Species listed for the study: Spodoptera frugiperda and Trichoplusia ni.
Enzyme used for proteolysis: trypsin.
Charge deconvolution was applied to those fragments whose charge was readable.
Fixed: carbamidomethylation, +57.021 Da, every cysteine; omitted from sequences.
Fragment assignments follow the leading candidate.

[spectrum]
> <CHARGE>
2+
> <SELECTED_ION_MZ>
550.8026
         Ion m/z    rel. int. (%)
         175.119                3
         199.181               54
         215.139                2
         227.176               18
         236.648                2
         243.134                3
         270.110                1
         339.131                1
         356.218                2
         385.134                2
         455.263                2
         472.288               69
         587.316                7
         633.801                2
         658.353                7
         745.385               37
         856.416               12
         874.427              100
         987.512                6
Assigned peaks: 175.12: y1+ +R; 472.29: y4+ +PTV; 587.32: y5+ +D; 658.35: y6+ +A; 745.39: y7+ +S; 874.43: y8+ +E; 987.51: y9+ +I; 227.18: b2+ +LI; 356.22: b3+ +E; 455.26: y4-NH3+; 856.42: y8-H2O+; 199.18: a2+; 215.14: int. IE-CO; 243.13: int. IE
Best hit: LIESADPTVR
Match probability: 0.99
Elemental formula: C47H81N13O17; Calculated mass: 1099.5873 Da; Share of listed intensity explained: 98%; Source protein: Protein mini spindles isoform X1 (LOC113499822, A0A7E5W6N2); Observed mass: 1099.591 Da; Stretches of unproven order: P7-V9